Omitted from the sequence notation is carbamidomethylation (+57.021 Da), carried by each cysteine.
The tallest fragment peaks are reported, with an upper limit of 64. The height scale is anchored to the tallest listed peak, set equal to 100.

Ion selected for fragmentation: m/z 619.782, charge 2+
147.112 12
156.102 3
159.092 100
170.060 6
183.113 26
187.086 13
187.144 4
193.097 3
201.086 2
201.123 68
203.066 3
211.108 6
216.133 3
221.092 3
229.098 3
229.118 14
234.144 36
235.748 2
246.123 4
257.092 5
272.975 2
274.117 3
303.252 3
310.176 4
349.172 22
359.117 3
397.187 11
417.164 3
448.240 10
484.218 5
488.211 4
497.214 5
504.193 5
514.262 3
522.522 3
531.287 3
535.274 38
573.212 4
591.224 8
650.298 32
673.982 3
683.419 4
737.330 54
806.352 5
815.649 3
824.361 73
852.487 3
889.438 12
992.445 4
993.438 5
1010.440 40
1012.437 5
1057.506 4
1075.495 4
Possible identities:
#1 EVWSSN(deam)SVDSK	near certain, 99%
Calculated monoisotopic mass: 1237.5463 Da | Intensity explained: 78% | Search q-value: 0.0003 | Observed mass: 1237.549 Da
Fragment assignments:
147.112 12 y1
156.102 3 none
159.092 100 imm. W
170.060 6 none
183.113 26 none
187.086 13 none
187.144 4 none
193.097 3 none
201.086 2 none
201.123 68 a2
203.066 3 internal-SN(deam)
211.108 6 b2-H2O
216.133 3 y2-H2O
221.092 3 none
229.098 3 none
229.118 14 b2
234.144 36 y2
235.748 2 none
246.123 4 internal-WS-CO
257.092 5 none
272.975 2 none
274.117 3 internal-WS
303.252 3 none
310.176 4 none
349.172 22 y3
359.117 3 none
397.187 11 b3-H2O
417.164 3 internal-N(deam)SVD
448.240 10 y4
484.218 5 b4-H2O
488.211 4 none
497.214 5 y9-NH3++
504.193 5 none
514.262 3 none
522.522 3 none
531.287 3 none
535.274 38 y5
573.212 4 none
591.224 8 none
650.298 32 y6
673.982 3 none
683.419 4 none
737.330 54 y7
806.352 5 y8-H2O
815.649 3 none
824.361 73 y8
852.487 3 none
889.438 12 none
992.445 4 none
993.438 5 none
1010.440 40 y9
1012.437 5 none
1057.506 4 none
1075.495 4 none

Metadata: Recorded for this sample: organism: Bdellovibrio bacteriovorus; material: cells; extract: whole cell extract; method: Q Exactive, HCD, 120 min gradient. The protease here was trypsin. Frag. method: HCD.